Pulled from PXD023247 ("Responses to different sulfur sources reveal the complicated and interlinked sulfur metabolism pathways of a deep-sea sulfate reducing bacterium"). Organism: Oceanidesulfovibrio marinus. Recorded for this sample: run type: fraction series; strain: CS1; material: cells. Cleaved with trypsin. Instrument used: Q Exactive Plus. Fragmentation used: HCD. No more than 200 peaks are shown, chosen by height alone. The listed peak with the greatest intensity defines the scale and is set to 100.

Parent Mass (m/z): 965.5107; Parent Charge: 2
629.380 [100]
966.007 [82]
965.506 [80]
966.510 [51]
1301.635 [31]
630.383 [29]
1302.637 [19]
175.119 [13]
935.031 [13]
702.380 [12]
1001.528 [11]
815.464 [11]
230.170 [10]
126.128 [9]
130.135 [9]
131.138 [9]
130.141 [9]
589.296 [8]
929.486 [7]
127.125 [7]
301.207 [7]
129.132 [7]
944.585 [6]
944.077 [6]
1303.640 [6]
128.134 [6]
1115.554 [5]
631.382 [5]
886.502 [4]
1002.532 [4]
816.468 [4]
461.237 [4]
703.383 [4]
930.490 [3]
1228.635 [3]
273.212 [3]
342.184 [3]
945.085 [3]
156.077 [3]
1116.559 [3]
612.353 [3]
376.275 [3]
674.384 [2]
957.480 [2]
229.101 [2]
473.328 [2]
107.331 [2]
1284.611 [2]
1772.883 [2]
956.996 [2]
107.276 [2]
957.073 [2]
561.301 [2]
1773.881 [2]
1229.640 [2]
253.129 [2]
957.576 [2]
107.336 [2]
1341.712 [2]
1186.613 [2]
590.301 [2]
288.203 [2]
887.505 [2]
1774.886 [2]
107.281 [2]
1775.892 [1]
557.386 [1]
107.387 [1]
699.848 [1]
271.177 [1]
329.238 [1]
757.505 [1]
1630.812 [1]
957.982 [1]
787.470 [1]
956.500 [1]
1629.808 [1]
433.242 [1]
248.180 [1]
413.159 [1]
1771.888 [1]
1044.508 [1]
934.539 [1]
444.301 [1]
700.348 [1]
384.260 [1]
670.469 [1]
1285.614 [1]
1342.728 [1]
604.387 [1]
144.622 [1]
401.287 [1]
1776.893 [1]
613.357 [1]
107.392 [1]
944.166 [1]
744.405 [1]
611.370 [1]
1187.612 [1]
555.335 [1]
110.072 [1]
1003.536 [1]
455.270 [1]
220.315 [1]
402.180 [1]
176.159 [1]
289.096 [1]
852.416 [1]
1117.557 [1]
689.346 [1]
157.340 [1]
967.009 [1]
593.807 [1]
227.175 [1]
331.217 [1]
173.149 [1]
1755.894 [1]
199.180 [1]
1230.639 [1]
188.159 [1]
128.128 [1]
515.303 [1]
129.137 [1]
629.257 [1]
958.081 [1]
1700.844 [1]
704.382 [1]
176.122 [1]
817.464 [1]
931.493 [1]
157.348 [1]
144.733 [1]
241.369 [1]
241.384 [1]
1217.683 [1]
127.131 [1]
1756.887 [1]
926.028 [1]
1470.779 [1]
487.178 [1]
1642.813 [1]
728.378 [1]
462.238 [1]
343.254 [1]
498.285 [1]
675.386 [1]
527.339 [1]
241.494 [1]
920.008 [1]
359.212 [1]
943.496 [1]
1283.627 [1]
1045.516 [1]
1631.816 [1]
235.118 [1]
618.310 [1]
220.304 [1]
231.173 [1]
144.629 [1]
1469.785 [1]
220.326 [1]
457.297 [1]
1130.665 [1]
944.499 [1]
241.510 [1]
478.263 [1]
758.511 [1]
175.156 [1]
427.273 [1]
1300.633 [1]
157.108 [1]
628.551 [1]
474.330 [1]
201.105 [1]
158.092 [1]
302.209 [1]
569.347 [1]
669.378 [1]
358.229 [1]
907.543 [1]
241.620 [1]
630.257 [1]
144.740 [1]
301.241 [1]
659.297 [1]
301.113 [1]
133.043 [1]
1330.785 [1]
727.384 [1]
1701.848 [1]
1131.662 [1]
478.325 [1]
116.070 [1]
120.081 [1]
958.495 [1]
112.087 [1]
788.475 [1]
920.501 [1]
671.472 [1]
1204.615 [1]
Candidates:
#1 [TMT6plex]-AC[Carbamidomethyl]QLIADNADPMLIR (99%)
Molecular formula: C79[13C]4H141N22[15N]O25S2
Precursor mass error: +2.8 ppm
Explained intensity: 83%
Backbone bonds with an ion: 12 of 14
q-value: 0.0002
Source protein: Motility protein A (DQK91_13270, A0A6P1ZEQ7)
Taxon: Oceanidesulfovibrio marinus
Stretches of unproven order: N8-A9, P11-M12
Explained peaks:
  112.087 immonium R-NH3
  126.128 reporter ion
  127.125 reporter ion
  127.131 reporter ion
  128.128 reporter ion
  128.134 reporter ion
  129.132 reporter ion
  129.137 reporter ion
  130.135 reporter ion
  130.141 reporter ion
  131.138 reporter ion
  133.043 immonium C(cam)
  157.108 y(1)-H2O
  158.092 y(1)-NH3
  175.119 y(1)
  176.122 y(1) iso1
  199.180 internal LI-CO
  201.105 internal PM-CO
  227.175 internal LI
  229.101 internal PM
  230.170 tag ion
  231.173 tag ion iso1
  271.177 y(2)-NH3
  273.212 a(1)
  288.203 y(2)
  289.096 internal C[Carbamidomethyl]Q
  301.113 internal ADN
  301.207 b(1)
  302.209 b(1) iso1
  342.184 internal PML
  384.260 y(3)-NH3
  401.287 y(3)
  402.180 internal C[Carbamidomethyl]QL
  433.242 a(2)
  455.270 internal PMLI
  461.237 b(2)
  462.238 b(2) iso1
  515.303 y(4)-NH3
  561.301 a(3)
  589.296 b(3)
  590.301 b(3) iso1
  612.353 y(5)-NH3
  613.357 y(5)-NH3 iso1
  629.380 y(5)
  630.383 y(5) iso1
  631.382 y(5) iso2
  674.384 a(4)
  675.386 a(4) iso1
  702.380 b(4)
  703.383 b(4) iso1
  704.382 b(4) iso2
  727.384 y(6)-NH3
  744.405 y(6)
  787.470 a(5)
  788.475 a(5) iso1
  815.464 b(5)
  816.468 b(5) iso1
  817.464 b(5) iso2
  886.502 b(6)
  887.505 b(6) iso1
  929.486 y(8)
  930.490 y(8) iso1
  931.493 y(8) iso2
  956.500 parent-H2O++
  956.996 parent-NH3++
  965.506 parent++
  966.007 parent++ iso1
  966.510 parent++ iso2
  967.009 parent++ iso3
  1001.528 b(7)
  1002.532 b(7) iso1
  1003.536 b(7) iso2
  1044.508 y(9)
  1045.516 y(9) iso1
  1186.613 b(9)
  1187.612 b(9) iso1
  1228.635 y(11)
  1229.640 y(11) iso1
  1230.639 y(11) iso2
  1283.627 b(10)-H2O
  1284.611 b(10)-NH3
  1285.614 b(10)-NH3 iso1
  1301.635 b(10)
  1302.637 b(10) iso1
  1303.640 b(10) iso2
  1341.712 y(12)
  1469.785 y(13)
  1470.779 y(13) iso1
  1629.808 y(14)
  1630.812 y(14) iso1
  1631.816 y(14) iso2
  1642.813 b(13)
  1755.894 b(14)
  1756.887 b(14) iso1